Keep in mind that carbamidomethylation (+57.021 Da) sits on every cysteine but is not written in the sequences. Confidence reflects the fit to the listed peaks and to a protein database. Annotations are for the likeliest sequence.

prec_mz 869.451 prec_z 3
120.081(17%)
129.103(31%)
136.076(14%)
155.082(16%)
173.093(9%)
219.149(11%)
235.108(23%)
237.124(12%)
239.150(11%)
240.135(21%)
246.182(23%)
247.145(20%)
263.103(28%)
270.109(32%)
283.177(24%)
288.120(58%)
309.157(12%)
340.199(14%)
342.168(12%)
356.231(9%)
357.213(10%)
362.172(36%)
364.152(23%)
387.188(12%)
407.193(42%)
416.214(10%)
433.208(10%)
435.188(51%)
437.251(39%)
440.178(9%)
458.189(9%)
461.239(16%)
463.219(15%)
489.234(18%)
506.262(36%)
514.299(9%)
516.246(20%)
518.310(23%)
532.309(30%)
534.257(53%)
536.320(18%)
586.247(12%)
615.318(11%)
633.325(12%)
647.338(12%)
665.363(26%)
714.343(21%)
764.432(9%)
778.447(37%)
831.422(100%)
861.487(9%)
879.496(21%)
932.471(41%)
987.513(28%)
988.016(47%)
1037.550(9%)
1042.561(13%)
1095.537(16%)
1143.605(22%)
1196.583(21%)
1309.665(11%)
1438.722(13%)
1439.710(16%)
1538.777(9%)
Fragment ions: 246.182: y2 +KV | 532.309: y5 +GTQ | 647.338: y6 +D | 831.422: y8 +PS | 416.214: y8²⁺ | 932.471: y9 +T | 1095.537: y10 +Y | 1196.583: y11 +T | 1309.665: y12 +I | 1438.722: y13 +E | 987.513: y19²⁺ | 173.093: b2 +AT | 288.120: b3 +D | 435.188: b4 +F | 534.257: b5 +V | 633.325: b6 +V | 356.231: y3-H2O | 357.213: y3-NH3 | 514.299: y5-H2O | 155.082: b2-H2O | 270.109: b3-H2O | 516.246: b5-H2O | 615.318: b6-H2O | 407.193: a4 | 506.262: a5 | 219.149: int. FV-CO | 235.108: int. DF-CO | 247.145: int. FV | 263.103: int. DF | 283.177: int. PGK | 309.157: int. PGPG | 340.199: int. GPGK | 362.172: int. DFV | 364.152: int. TDF | 437.251: int. PGPGK | 458.189: int. PSDGT | 461.239: int. DFVV | 463.219: int. TDFV | 536.320: int. PGPGKV | 586.247: int. PSDGTQ | 120.081: Imm-F | 136.076: Imm-Y | 988.016: y19²⁺ 13C
Proposed sequence: ATDFVVPGPGKVEITYTPSDGTQKV
Posterior probability: 99%
Chemical formula: C117H184N28O39
Bonds covered: 14 of 24
Neutral mass: 2605.331 Da
Order not fixed by the main ion series: A1-T2, P7-V12, P18-S19, G21-Q23, K24-V25

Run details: Sample origin: Homo sapiens. Sample conditions: clinical group: histologically normal; time: fetal; material: liver; extract: basic reversed-phase peptide fractionation; method: basic reversed-phase fractionation, LTQ Orbitrap Elite; fraction: 12. The spectra were recorded with HCD fragmentation.